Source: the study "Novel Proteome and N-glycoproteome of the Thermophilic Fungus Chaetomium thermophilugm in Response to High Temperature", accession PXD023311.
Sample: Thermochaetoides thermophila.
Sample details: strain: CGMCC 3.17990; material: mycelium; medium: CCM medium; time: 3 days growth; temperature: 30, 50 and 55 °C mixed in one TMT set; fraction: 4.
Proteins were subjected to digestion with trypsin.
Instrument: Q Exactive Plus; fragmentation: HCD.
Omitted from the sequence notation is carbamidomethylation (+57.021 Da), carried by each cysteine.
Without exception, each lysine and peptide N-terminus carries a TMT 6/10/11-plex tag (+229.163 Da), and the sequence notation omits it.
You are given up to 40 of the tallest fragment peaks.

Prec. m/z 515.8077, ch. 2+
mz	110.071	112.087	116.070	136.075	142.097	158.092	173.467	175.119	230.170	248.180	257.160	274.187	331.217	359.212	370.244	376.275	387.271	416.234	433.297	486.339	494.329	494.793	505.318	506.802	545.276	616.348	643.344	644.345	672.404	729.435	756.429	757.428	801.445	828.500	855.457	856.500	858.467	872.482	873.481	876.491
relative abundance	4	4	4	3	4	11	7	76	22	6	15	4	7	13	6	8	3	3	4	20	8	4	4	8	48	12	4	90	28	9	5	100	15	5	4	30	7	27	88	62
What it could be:
1) EGEVLVR: confident
Modifications: only the fixed ones
Chemical formula: C42[13C]4H80N11[15N]O14
Calculated monoisotopic mass: 1029.6021 Da
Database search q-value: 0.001
Annotation: imm. R-NH3 112.087, y(1)-NH3 158.092, y(1) 175.119, whole tag 230.170, y(2)-NH3 257.160, y(2) 274.187, a(1) 331.217, b(1) 359.212, y(3)-NH3 370.244, y(3) 387.271, b(2) 416.234, y(4) 486.339, prec-H2O 2+ 506.802, b(3) 545.276, a(4) 616.348, b(4) 644.345, y(6) 672.404, a(5) 729.435, b(5) 757.428, a(6) 828.500, b(6) 856.500